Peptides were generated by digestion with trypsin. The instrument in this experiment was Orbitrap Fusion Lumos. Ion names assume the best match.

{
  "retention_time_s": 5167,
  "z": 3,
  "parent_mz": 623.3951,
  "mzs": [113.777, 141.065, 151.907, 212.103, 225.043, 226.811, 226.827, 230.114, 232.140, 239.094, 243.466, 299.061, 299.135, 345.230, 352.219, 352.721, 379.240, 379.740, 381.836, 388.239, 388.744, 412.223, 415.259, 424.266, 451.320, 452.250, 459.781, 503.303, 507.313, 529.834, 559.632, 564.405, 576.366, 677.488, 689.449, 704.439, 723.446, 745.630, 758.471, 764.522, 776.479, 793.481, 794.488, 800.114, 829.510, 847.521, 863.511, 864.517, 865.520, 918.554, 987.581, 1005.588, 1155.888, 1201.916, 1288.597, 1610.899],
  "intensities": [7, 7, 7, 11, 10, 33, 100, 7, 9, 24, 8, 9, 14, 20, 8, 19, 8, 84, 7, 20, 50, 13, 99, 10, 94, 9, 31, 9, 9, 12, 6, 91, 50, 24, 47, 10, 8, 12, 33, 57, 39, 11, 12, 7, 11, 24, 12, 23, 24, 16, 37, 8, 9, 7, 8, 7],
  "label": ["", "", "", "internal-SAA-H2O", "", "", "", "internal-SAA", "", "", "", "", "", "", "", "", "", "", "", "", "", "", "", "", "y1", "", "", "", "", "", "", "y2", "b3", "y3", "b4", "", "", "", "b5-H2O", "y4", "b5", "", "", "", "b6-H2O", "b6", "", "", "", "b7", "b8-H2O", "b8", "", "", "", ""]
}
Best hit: [TMTpro]-ISAISAASVSLLK[TMTpro]
Confidence in the match: 99%
Mods: a TMTpro tag on the N-terminus and a TMTpro tag on K13
Chemical formula: C72[13C]14H152N16[15N]4O24
Error: -0.3 ppm
Bond coverage: 10 of 12
Measured neutral mass: 1867.163 Da
Residues whose order the peaks leave open: I1-A3